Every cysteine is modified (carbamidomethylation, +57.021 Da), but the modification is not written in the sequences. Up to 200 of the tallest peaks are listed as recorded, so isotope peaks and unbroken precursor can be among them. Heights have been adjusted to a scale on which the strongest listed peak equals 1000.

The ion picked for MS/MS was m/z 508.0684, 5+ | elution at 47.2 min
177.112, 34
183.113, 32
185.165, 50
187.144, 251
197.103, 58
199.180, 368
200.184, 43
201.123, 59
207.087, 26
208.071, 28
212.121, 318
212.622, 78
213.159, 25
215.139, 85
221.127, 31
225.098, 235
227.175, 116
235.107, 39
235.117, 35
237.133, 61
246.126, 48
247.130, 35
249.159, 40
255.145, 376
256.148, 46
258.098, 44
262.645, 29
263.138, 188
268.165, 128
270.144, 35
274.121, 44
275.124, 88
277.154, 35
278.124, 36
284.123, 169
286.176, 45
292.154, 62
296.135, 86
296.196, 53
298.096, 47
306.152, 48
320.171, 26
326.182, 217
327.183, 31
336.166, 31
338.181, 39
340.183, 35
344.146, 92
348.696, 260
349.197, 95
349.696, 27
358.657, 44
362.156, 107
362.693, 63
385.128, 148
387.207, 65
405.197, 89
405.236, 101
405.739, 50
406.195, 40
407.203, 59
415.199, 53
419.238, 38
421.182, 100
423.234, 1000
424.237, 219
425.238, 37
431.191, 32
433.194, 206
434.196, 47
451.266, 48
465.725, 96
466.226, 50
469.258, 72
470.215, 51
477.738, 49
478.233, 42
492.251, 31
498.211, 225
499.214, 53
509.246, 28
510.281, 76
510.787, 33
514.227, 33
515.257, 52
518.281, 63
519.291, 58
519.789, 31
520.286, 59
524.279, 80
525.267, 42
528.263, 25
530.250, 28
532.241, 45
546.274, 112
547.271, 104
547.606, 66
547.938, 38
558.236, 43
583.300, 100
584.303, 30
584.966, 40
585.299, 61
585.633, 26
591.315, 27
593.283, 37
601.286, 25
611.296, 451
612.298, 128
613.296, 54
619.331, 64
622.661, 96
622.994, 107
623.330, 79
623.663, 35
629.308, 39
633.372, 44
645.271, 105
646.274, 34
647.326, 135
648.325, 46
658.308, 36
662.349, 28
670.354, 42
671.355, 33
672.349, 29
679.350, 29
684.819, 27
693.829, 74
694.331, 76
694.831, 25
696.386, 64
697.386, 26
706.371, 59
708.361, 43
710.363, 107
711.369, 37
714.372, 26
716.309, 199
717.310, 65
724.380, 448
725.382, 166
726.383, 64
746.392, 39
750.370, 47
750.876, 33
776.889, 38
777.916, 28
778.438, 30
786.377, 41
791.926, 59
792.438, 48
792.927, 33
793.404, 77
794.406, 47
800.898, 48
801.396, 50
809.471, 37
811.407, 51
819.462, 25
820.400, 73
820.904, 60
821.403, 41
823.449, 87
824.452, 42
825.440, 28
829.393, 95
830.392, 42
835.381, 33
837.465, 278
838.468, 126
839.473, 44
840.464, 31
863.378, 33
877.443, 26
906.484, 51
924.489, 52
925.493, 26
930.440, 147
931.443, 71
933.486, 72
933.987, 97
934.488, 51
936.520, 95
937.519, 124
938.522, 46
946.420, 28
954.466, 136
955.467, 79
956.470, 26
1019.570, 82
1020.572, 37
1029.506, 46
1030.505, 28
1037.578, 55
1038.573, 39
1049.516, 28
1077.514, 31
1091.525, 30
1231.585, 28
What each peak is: 255.145 [y2], 326.182 [y3], 423.234 [y4], 212.121 [y4++], 524.279 [y5], 262.645 [y5++], 786.377 [y7], 954.466 [y9], 477.738 [y9++], 1091.525 [y10], 658.308 [y12++], 693.829 [y13++], 750.370 [y14++], 800.898 [y15++], 227.175 [b2], 451.266 [b4], 611.296 [b5], 306.152 [b5++], 724.380 [b6], 362.693 [b6++], 837.465 [b7], 419.238 [b7++], 1037.578 [b9], 519.291 [b9++], 791.926 [b14++], 933.486 [b17++], 622.661 [b17+++], 237.133 [y2-H2O], 684.819 [y13-H2O++], 296.196 [b3-H2O], 593.283 [b5-H2O], 706.371 [b6-H2O], 1019.570 [b9-H2O], 924.489 [b17-H2O++], 199.180 [a2], 583.300 [a5], 696.386 [a6], 809.471 [a7], 183.113 [int LS-H2O], 185.165 [int LV-CO], 187.144 [int TL-CO], 197.103 [int SH-CO], 201.123 [int LS], 207.087 [int SH-H2O], 213.159 [int LV], 215.139 [int TL], 225.098 [int SH], 235.117 [int HP], 246.126 [int CL-CO], 247.130 [int HH-CO], 268.165 [int PAV], 270.144 [int TPA], 274.121 [int CL], 275.124 [int HH], 278.124 [int ASH-H2O], 284.123 [int PAD], 286.176 [int TLA], 296.135 [int ASH], 298.096 [int HC], 320.171 [int LSH-H2O], 338.181 [int LSH], 344.146 [int SHH-H2O], 362.156 [int SHH], 385.128 [int SHC], 387.207 [int CLL], 421.182 [int HPAD], 431.191 [int PADF], 433.194 [int ASHH], 498.211 [int LSHC], 532.241 [int PADFT], 200.184 [a2 isotope], 212.622 [y4++ isotope], 256.148 [y2 isotope], 327.183 [y3 isotope], 424.237 [y4 isotope], 425.238 [y4 2nd isotope], 434.196 [int ASHH isotope], 499.214 [int LSHC isotope], 519.789 [b9++ isotope], 584.303 [a5 isotope], 612.298 [b5 isotope], 622.994 [b17+++ isotope], 623.330 [b17+++ 2nd isotope], 623.663 [b17+++ 3rd isotope], 694.331 [y13++ isotope], 694.831 [y13++ 2nd isotope], 697.386 [a6 isotope], 725.382 [b6 isotope], 726.383 [b6 2nd isotope], 750.876 [y14++ isotope], 801.396 [y15++ isotope], 838.468 [b7 isotope], 839.473 [b7 2nd isotope], 933.987 [b17++ isotope], 934.488 [b17++ 2nd isotope], 955.467 [y9 isotope], 956.470 [y9 2nd isotope], 1020.572 [b9-H2O isotope], 1038.573 [b9 isotope]
Top candidate: LLSHCLLVTLASHHPADFTPAVH
Estimated probability: 99%
Mods: only the fixed ones
Elemental formula: C115H178N32O31S
Theoretical neutral mass: 2535.3056 Da
Error: -0.0 ppm
Explained intensity: 64%
Bonds covered: 17 of 22
Specificity: one end was not made by the enzyme
Order not fixed by the main ion series: S3-H4, S12-H13, P15-A16, V22-H23

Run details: Conditions of this sample: material: lung. Digested with trypsin. Fragmentation by HCD.